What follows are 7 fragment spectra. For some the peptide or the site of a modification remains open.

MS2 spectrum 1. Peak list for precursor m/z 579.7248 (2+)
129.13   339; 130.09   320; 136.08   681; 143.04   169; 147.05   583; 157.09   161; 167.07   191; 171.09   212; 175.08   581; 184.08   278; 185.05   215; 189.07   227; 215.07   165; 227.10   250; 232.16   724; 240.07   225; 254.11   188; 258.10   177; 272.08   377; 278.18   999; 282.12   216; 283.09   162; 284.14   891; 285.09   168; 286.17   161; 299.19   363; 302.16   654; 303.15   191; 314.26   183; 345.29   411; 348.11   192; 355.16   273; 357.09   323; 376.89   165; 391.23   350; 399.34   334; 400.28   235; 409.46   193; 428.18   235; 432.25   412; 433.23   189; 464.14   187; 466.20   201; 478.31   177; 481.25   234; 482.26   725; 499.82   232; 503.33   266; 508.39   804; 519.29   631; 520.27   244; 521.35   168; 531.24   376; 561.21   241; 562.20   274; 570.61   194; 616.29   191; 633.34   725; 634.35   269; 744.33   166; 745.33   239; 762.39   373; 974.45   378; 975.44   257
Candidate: NS(+79.97)DENSSIGR
Est. probability: 99%
Precursor mass error: +0.0 ppm; Intensity explained: 32%; Precursor neutral mass: 1157.435 Da
Labelled peaks: 175.08 [y1 +R]; 232.16 [y2 +G]; 345.29 [y3 +I]; 432.25 [y4 +S]; 519.29 [y5 +S]; 633.34 [y6 +N]; 762.39 [y7 +E]; 282.12 [b2 +NS(+79.97)]; 157.09 [y1-H2O]; 616.29 [y6-NH3]; 744.33 [y7-H2O]; 745.33 [y7-NH3]; 184.08 [b2-H3PO4]; 299.19 [b3-H3PO4]; 428.18 [b4-H3PO4]; 254.11 [a2]; 570.61 [precursor-H2O++]; 520.27 [y5 isotope]; 634.35 [y6 isotope]

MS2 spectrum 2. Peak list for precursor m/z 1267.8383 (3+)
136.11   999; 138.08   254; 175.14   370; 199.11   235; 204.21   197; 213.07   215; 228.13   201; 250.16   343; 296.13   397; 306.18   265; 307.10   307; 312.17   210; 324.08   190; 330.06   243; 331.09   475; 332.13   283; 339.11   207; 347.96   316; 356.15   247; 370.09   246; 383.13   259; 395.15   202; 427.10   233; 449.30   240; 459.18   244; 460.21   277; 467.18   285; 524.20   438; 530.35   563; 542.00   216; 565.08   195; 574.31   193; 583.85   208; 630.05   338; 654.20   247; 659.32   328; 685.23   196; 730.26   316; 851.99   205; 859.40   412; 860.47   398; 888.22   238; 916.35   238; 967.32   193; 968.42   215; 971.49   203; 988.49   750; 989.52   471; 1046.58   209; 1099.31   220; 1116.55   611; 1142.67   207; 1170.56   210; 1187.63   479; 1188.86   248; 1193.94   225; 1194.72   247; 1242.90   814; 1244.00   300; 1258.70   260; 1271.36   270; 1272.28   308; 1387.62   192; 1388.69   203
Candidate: unassigned
Precursor neutral mass: 3800.493 Da

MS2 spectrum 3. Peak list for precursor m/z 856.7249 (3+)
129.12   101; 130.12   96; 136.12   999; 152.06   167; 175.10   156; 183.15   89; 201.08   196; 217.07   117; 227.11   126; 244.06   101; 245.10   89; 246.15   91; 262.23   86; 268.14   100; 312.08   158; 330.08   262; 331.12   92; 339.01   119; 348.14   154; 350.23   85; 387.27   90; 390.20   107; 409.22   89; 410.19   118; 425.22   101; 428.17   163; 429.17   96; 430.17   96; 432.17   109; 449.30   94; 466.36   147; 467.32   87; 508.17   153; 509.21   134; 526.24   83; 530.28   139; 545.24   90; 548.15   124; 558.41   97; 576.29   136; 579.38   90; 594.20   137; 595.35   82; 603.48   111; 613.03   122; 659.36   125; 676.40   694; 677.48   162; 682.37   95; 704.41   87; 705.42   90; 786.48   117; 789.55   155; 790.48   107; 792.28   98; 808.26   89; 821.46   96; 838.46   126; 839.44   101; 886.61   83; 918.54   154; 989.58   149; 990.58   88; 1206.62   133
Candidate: LSYASAESLET(+79.97)MSEAELPLGFSR
Est. probability: 55%
Alternative assignments: LSYASAESLETMS(+79.97)EAELPLGFSR, 25%; LSYAS(+79.97)AESLETMSEAELPLGFSR, 10%; LSYASAES(+79.97)LETMSEAELPLGFSR, 5%
Localization is not certain.
Precursor neutral mass: 2567.153 Da
Labelled peaks for the first candidate: 175.10 [y1 +R]; 262.23 [y2 +S]; 409.22 [y3 +F]; 466.36 [y4 +G]; 579.38 [y5 +L]; 676.40 [y6 +P]; 789.55 [y7 +L]; 918.54 [y8 +E]; 989.58 [y9 +A]; 603.48 [y11++ +SE]; 201.08 [b2 +LS]; 682.37 [b12++]; 659.36 [y6-NH3]; 183.15 [b2-H2O]; 136.12 [imm(Y)]; 677.48 [y6 isotope]; 990.58 [y9 isotope]

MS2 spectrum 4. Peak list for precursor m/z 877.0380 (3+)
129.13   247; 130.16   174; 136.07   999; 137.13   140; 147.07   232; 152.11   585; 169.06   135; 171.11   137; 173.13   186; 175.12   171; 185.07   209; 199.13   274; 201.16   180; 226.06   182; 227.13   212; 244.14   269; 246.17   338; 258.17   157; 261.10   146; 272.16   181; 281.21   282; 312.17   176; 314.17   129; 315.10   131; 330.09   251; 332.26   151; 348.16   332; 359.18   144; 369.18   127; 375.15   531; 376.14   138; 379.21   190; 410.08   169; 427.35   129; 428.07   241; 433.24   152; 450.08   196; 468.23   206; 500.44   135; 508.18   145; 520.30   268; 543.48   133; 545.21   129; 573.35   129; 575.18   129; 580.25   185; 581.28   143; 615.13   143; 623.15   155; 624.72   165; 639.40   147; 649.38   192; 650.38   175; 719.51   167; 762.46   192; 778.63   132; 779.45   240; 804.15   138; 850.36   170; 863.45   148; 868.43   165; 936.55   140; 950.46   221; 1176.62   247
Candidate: no peptide assigned
Precursor neutral mass: 2628.092 Da

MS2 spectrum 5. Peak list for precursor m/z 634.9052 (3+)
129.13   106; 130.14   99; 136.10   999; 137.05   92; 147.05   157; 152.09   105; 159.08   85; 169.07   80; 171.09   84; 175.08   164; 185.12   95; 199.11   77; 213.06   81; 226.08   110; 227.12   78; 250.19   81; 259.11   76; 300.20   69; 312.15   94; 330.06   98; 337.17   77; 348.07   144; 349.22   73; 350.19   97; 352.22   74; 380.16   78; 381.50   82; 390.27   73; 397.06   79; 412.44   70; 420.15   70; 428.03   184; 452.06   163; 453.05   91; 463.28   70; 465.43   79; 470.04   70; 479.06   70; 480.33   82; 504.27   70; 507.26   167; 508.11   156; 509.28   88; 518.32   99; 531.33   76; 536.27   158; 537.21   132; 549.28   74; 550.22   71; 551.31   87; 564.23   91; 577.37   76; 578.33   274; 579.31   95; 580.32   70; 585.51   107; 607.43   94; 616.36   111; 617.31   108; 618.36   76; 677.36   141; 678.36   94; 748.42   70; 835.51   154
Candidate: unidentified
Precursor neutral mass: 1901.694 Da

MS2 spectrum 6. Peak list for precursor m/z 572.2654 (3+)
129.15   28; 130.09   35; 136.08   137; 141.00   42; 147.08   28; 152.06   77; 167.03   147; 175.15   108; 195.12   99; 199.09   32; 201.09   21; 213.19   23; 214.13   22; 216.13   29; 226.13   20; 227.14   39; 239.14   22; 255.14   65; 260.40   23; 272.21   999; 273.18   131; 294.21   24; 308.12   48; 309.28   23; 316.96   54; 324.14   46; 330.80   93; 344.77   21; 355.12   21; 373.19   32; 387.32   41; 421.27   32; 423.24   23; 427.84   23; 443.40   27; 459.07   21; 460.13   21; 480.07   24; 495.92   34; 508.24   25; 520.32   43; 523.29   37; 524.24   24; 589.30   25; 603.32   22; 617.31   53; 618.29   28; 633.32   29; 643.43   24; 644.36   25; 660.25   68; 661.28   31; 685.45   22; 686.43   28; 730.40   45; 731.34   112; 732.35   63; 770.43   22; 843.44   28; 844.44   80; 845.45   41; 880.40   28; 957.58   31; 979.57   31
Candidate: AS(+79.97)PEVGHLLSQEDPR
Est. probability: 99%
Precursor mass error: +1.2 ppm; Intensity explained: 50%; Precursor neutral mass: 1713.774 Da
Labelled peaks: 175.15 [y1 +R]; 272.21 [y2 +P]; 644.36 [y5 +QED]; 731.34 [y6 +S]; 844.44 [y7 +L]; 957.58 [y8 +L]; 239.14 [b2 +AS(+79.97)]; 255.14 [y2-NH3]; 141.00 [b2-H3PO4]; 523.29 [b6-H3PO4]; 660.25 [b7-H3PO4]; 330.80 [b7-H3PO4++]; 308.12 [a3]; 661.28 [b7-H3PO4 isotope]; 732.35 [y6 isotope]; 845.45 [y7 isotope]

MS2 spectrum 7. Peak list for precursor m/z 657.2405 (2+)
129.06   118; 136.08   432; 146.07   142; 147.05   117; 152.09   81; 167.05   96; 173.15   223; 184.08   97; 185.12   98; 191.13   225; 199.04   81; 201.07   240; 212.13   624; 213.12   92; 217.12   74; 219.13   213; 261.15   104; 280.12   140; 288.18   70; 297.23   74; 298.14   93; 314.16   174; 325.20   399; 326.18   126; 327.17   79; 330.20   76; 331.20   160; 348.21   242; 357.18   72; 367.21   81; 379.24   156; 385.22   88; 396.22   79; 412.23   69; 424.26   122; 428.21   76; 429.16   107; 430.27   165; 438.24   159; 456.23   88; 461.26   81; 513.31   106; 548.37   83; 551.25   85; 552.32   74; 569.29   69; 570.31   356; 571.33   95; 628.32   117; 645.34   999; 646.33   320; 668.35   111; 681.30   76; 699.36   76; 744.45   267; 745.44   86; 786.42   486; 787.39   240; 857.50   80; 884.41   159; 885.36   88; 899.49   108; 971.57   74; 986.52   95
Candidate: MSISEGT(+79.97)VS(+79.97)DK
Est. probability: 75%
Alternative assignments: MSIS(+79.97)EGTVS(+79.97)DK, 20%
Localization is not certain.
Precursor neutral mass: 1312.466 Da
Labelled peaks for the first candidate: 429.16 [y3 +S(+79.97)DK]; 219.13 [b2 +MS]; 786.42 [b7]; 129.06 [y1-H2O]; 331.20 [y3-H3PO4]; 412.23 [y3-NH3]; 430.27 [y4-H3PO4]; 668.35 [y6-H3PO4]; 884.41 [y8-H3PO4]; 201.07 [b2-H2O]; 314.16 [b3-H2O]; 191.13 [a2]; 548.37 [b5 or y9++]

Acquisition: Taxonomy: Mus musculus. Note that the instrument was Orbitrap Fusion Lumos. MS2 resolution: low (0.5 m/z tolerance).